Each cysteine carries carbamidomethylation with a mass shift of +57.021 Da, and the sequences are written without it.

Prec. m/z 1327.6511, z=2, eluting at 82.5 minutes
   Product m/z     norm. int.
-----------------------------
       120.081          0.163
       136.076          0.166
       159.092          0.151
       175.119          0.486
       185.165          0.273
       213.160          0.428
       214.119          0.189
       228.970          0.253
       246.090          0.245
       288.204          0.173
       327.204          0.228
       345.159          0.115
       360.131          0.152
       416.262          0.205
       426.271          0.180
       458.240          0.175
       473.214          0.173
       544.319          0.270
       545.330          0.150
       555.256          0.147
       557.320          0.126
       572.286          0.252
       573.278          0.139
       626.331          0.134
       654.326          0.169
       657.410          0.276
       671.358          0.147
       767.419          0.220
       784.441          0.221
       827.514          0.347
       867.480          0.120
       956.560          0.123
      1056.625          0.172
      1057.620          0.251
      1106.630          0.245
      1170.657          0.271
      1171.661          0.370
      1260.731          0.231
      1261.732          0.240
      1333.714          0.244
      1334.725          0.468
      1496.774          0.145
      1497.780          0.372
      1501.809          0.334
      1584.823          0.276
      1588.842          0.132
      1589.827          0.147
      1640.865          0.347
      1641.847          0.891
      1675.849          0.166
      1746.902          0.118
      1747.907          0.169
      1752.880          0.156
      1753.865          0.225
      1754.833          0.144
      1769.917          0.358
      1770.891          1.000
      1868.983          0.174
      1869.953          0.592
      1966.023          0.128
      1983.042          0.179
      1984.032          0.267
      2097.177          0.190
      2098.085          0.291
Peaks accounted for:
y1+: 175.119
y13+: 1501.809
y14+: 1588.842
y15+: 1675.849
y16+: 1746.902
imm(F): 120.081
imm(W): 159.092
y16+ 13C: 1747.907
Peptide: DSGWIMAFASSPQEALDLTLQAFR (60%)

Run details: Sample conditions: organism: Metallosphaera javensis; material: whole cells; treatment: none (host monoculture). Enzyme: trypsin. The mass spectrometer used was Orbitrap Exploris 480, with HCD as the fragmentation method.